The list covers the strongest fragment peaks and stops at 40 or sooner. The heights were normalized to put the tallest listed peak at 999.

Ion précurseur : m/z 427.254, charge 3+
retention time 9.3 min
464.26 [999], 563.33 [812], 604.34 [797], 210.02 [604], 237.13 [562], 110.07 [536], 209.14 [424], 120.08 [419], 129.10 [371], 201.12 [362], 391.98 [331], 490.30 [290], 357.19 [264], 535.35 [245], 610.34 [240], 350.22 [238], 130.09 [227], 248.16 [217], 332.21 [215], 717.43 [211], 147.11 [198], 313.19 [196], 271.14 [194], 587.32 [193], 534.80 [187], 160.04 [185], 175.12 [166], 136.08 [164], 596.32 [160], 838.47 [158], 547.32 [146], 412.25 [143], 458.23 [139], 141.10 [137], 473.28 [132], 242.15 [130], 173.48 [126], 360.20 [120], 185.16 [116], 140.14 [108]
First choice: HVLNVLNK(gg)TK
Match confidence: 0.99
Modifications: a diglycine remnant of ubiquitin on K8
Monoisotopic mass: 1278.7408 Da
Measured neutral mass: 1278.740 Da
Order taken from the database: H1-V2
Annotated peaks: y(1) = 147.11; y(2) = 248.16; y(3) = 490.30; y(4) = 604.34; y(5) = 717.43; b(2) = 237.13; b(3) = 350.22; b(4) = 464.26; b(5) = 563.33; y(1)-H2O = 129.10; y(1)-NH3 = 130.09; y(4)-NH3 = 587.32; b(3)-H2O = 332.21; a(2) = 209.14; NK(gg) internal = 357.19; H immonium = 110.07

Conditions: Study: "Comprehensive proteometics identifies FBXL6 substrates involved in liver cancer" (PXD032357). The sample under study is from Mus musculus. Experimental condition: material: liver tissue; health: hepatocellular carcinoma. The sample was digested using trypsin. The measurements used Orbitrap Fusion as the mass spectrometer and HCD for fragmentation.